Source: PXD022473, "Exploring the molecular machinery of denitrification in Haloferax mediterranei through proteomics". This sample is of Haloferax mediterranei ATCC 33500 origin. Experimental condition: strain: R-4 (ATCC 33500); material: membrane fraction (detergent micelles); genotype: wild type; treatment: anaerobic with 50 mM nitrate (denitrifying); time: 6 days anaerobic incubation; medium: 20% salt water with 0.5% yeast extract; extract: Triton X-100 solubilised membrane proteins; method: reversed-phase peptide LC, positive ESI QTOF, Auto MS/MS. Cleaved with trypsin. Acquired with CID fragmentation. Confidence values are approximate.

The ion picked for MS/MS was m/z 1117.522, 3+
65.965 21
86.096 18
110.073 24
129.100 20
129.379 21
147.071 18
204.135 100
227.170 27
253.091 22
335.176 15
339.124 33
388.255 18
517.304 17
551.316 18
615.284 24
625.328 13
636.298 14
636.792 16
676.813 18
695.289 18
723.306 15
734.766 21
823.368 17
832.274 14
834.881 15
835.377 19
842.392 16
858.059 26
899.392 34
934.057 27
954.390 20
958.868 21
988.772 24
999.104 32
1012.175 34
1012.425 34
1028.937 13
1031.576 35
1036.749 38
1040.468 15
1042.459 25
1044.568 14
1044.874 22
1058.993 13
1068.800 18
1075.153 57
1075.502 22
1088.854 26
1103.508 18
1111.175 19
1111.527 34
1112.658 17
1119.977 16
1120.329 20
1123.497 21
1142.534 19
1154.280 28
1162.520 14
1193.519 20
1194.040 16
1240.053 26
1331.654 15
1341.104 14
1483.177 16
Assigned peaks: 204.135 = y2 +GK, 388.255 = y4 +AI, 551.316 = y5 +Y, 676.813 = y12++, 1162.520 = y21++, 227.170 = b2 +IL, 1142.534 = b10, 636.298 = b11++ +E, 842.392 = b15++, 1240.053 = b22++, 129.100 = y1-H2O, 1111.527 = parent-H2O+++, 86.096 = imm. L/I, 110.073 = imm. H
Candidate: ILEEGEEARDELVAEAEDHIDDAVEYAIGK and a sodium ion in place of a proton (+21.982 Da), position not fixed by the fragments (40%)